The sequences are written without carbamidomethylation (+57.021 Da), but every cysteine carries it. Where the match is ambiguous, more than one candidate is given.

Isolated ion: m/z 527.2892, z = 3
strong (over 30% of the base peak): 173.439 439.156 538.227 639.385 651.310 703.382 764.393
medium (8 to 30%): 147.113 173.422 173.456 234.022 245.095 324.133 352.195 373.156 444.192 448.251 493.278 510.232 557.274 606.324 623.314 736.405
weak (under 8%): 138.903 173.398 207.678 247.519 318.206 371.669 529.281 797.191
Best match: DAHDVLLLPM(+15.99)QALK
Confidence: 0.99
Chemical formula: C70H118N18O21S; Theoretical neutral mass: 1578.8440 Da; Precursor mass error: +1.1 ppm; Bonds covered: 8 of 13; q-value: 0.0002; Protein's organism: Mus musculus; Precursor neutral mass: 1578.846 Da
Fragment matches:
147.113	y1
245.095	internal PM(+15.99)
324.133	b3
352.195	y6++
373.156	internal PM(+15.99)Q
439.156	b4
444.192	internal PM(+15.99)QA
510.232	a5
538.227	b5
557.274	internal PM(+15.99)QAL
606.324	y5
623.314	a6
639.385	y6-CH4SO
651.310	b6
703.382	y6
764.393	b7

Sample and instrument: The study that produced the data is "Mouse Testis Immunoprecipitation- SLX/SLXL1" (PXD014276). The sample was taken from Mus musculus. Sample conditions: material: testis lysate; treatment: SLX/SLXL1 antibody immunoprecipitation. The proteins underwent trypsin digestion. The method of fragmentation was HCD.